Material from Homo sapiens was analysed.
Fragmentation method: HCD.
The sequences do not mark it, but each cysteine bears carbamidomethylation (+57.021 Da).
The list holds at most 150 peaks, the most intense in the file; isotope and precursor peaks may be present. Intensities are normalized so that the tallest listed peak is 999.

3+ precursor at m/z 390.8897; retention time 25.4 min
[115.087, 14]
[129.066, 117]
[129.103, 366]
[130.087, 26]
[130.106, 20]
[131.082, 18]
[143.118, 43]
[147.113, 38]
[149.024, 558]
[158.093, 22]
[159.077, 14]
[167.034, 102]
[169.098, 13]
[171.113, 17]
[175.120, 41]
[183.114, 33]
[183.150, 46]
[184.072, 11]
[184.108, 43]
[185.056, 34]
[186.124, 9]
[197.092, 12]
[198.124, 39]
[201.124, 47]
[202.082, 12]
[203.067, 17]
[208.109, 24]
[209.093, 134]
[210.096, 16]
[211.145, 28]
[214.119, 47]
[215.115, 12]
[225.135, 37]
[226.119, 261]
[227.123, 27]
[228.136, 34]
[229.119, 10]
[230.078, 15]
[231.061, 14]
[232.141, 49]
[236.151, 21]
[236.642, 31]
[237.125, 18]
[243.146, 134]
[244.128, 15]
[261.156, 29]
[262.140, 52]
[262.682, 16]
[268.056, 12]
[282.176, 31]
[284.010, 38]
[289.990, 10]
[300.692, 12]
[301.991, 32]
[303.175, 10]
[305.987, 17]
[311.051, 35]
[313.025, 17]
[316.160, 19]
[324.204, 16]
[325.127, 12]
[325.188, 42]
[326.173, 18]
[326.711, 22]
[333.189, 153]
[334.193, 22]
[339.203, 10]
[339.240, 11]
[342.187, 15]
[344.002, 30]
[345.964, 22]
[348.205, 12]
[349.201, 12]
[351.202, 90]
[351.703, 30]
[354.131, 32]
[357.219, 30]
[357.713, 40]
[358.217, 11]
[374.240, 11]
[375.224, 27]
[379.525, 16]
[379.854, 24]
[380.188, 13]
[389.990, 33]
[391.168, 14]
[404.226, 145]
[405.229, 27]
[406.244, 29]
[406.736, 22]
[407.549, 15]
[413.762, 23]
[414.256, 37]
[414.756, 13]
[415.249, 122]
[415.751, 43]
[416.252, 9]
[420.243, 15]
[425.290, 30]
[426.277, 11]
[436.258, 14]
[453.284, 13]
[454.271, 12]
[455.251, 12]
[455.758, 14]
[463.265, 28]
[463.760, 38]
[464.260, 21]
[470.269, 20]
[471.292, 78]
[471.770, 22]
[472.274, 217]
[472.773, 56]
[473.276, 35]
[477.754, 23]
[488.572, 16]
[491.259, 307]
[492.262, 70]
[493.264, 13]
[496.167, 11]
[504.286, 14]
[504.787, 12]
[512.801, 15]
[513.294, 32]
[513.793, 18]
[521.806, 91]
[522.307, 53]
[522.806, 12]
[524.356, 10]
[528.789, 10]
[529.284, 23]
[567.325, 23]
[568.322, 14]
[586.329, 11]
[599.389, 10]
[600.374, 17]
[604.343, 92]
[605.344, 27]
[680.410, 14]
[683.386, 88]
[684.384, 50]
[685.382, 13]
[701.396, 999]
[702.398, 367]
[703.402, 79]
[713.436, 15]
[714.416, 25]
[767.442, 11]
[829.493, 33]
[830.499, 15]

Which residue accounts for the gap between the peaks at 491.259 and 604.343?
The gap comes to 113.084. The residue that fits is leucine or isoleucine (L/I), residue mass 113.084.

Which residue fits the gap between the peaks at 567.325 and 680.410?
For a gap of 113.085, the match is leucine or isoleucine (L/I), with residue mass 113.084.

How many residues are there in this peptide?
Number of residues: 12.

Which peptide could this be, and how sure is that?
GAVNKPLSATGR, probability 99%

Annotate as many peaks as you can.
129.066 → b2+
131.082 → SA-CO internal
143.118 → AV-CO internal
158.093 → y1-NH3+
159.077 → SA internal
171.113 → AV internal
175.120 → y1+
183.114 → LS-H2O internal
183.150 → PL-CO internal
186.124 → VN-CO internal
201.124 → LS internal
211.145 → PL internal
214.119 → VN internal
215.115 → y2-NH3+
228.136 → b3+
232.141 → y2+
237.125 → y5-H2O++
243.146 → NK internal
316.160 → y3-NH3+
333.189 → y3+
334.193 → y3+ M+1
339.240 → KPL internal
348.205 → y10+++
351.202 → y7++
351.703 → y7++ M+1
375.224 → b8-H2O++
404.226 → y4+
405.229 → y4+ M+1
406.244 → y8-H2O++
406.736 → y8-NH3++
415.249 → y8++
415.751 → y8++ M+1
416.252 → y8++ M+2
453.284 → NKPL internal
463.265 → y9-H2O++
463.760 → y9-NH3++
464.260 → y9-NH3++ M+1
470.269 → b5+
472.274 → y9++
472.773 → y9++ M+1
473.276 → y9++ M+2
491.259 → y5+
492.262 → y5+ M+1
493.264 → y5+ M+2
512.801 → y10-H2O++
513.294 → y10-NH3++
513.793 → y10-NH3++ M+1
521.806 → y10++
522.307 → y10++ M+1
522.806 → y10++ M+2
567.325 → b6+
586.329 → y6-H2O+
604.343 → y6+
605.344 → y6+ M+1
680.410 → b7+
683.386 → y7-H2O+
684.384 → y7-H2O+ M+1
685.382 → y7-H2O+ M+2
701.396 → y7+
702.398 → y7+ M+1
703.402 → y7+ M+2
767.442 → b8+
829.493 → y8+
830.499 → y8+ M+1